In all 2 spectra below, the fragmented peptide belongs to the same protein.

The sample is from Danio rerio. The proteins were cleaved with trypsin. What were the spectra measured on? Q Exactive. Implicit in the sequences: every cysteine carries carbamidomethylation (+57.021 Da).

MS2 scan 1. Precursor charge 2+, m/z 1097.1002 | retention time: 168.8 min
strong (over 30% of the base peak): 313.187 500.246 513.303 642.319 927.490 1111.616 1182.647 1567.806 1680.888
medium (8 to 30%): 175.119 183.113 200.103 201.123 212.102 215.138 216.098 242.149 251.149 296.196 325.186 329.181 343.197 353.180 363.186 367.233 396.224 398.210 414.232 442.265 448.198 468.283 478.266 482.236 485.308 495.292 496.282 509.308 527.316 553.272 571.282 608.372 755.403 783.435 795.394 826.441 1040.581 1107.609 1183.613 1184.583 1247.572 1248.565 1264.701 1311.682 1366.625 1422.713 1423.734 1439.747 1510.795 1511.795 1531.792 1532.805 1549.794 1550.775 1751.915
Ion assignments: y3 363.186, y4 500.246, y5 571.282, y6 642.319, y7 755.403, y8 826.441, y9 927.490, y10 1040.581, y11 1111.616, y12 1182.647, y13 1311.682, y14 1439.747, y15 1510.795, y16 1567.806, y17 1680.888, y18 1751.915, b2 201.123, b4 442.265, b5 513.303, y4-H2O 482.236, y5-H2O 553.272, y14-NH3 1422.713, y16-H2O 1549.794, y16-NH3 1550.775, b2-H2O 183.113, b3-H2O 296.196, b5-H2O 495.292, b6-H2O 608.372, a5 485.308, int QA 200.103, int TL 215.138, int LQ 242.149, int LQA 313.187, int TLQ-H2O 325.186, int TLQ 343.197, int TLQA 414.232, y15 M+1 1511.795
Possible sequences:
- VTLQAIGAQEAALTAIAAHTDK | very strong, 99%

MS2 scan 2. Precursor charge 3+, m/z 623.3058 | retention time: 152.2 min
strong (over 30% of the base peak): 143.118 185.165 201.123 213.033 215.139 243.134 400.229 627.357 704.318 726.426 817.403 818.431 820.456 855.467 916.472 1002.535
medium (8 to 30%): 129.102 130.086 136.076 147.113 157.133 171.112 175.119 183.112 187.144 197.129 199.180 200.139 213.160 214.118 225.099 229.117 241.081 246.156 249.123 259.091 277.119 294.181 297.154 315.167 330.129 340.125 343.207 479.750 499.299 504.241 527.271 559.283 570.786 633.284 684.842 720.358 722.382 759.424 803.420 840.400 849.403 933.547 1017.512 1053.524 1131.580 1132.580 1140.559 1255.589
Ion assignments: y1 175.119, y2 246.156, y4 504.241, y5 633.284, y6 704.318, y7 817.403, y8 916.472, y9 1053.524, y9(2+) 527.271, y10 1140.559, y10(2+) 570.786, y11 1255.589, y12(2+) 684.842, y13(2+) 720.358, y15(2+) 849.403, b2 171.112, y15-H2O(2+) 840.400, a2 143.118, int EEA 330.129, int DSH 340.125
Possible sequences:
- GIEEAIDSHVIAEEEAR | very strong, 99%

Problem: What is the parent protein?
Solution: MICOS complex subunit MIC60 (immt, Q6PFS4).

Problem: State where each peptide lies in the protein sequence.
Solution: VTLQAIGAQEAALTAIAAHTDK (243-264), GIEEAIDSHVIAEEEAR (549-565).

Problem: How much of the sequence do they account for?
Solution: 39 of 757 residues covered (5%).